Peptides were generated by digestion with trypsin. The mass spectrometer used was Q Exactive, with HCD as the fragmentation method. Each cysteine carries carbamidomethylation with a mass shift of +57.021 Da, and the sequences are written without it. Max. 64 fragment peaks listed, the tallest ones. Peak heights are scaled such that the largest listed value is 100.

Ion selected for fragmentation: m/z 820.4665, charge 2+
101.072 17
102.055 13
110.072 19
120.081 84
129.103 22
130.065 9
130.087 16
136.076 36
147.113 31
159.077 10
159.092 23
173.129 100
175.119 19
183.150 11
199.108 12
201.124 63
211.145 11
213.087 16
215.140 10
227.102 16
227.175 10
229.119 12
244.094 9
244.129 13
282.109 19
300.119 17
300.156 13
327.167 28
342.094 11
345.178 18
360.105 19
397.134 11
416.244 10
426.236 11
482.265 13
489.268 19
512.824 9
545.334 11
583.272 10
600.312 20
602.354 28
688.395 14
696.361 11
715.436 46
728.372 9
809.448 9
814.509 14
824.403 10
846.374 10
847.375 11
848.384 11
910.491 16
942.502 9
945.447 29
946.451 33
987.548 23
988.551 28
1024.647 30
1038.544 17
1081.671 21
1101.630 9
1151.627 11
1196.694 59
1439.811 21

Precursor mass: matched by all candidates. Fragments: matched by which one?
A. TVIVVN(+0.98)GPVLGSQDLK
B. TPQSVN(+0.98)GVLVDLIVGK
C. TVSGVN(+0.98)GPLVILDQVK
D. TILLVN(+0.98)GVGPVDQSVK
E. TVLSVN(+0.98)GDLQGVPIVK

Choice C, TVSGVN(+0.98)GPLVILDQVK. Count of matched b and y ions: 3 for A, 3 for B, 12 for C, 3 for D and 3 for E.

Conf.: 0.99
Assignments: 147.113 y1; 489.268 y4; 602.354 y5; 715.436 y6; 814.509 y7; 1024.647 y9; 512.824 y9(2+); 1081.671 y10; 1196.694 y11; 1439.811 y14; 201.124 b2; 345.178 b4; 129.103 y1-H2O; 130.087 y1-NH3; 327.167 b4-H2O; 426.236 b5-H2O; 173.129 a2; 244.129 internal VSG; 101.072 Q immonium